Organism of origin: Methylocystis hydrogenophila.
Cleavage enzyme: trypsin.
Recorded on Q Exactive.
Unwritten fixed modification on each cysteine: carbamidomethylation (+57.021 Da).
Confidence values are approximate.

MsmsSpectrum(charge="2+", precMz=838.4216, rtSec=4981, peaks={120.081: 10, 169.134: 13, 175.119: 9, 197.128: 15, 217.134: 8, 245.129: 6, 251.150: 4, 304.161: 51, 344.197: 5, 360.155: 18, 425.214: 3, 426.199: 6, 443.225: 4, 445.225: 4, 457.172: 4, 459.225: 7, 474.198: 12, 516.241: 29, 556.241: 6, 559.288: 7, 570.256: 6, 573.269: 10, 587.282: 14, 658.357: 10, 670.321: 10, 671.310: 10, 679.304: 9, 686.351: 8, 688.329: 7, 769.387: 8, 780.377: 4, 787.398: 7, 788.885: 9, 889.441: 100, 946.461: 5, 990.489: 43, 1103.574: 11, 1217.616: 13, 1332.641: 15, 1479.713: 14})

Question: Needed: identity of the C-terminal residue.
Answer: Arginine, i.e. R.

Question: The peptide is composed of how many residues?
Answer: Peptide length = 14 residues.

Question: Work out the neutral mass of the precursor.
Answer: That works out to 1674.829 Da: (m/z − 1.00728) × 2.

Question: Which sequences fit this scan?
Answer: VPFDNLTPLYPDER [secure]

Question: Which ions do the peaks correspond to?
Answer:
- 120.081: F immonium
- 169.134: a2
- 175.119: y1
- 197.128: b2
- 217.134: int. PF-CO
- 245.129: int. PF
- 304.161: y2
- 344.197: b3
- 360.155: int. PFD
- 445.225: y7^2
- 459.225: b4
- 474.198: int. PFDN
- 516.241: y4
- 556.241: b5-NH3
- 573.269: b5
- 587.282: int. PFDNL
- 658.357: a6
- 679.304: y5
- 686.351: b6
- 688.329: int. PFDNLT
- 769.387: b7-H2O
- 780.377: y13-NH3^2
- 787.398: b7
- 788.885: y13^2
- 889.441: y7
- 990.489: y8
- 1103.574: y9
- 1217.616: y10
- 1332.641: y11
- 1479.713: y12

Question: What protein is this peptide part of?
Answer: Transcription termination factor Rho (rho, A0A9W6GQX9, Methylocystis echinoides), residues 134 to 147 (not unique: other genes encoding it, 1).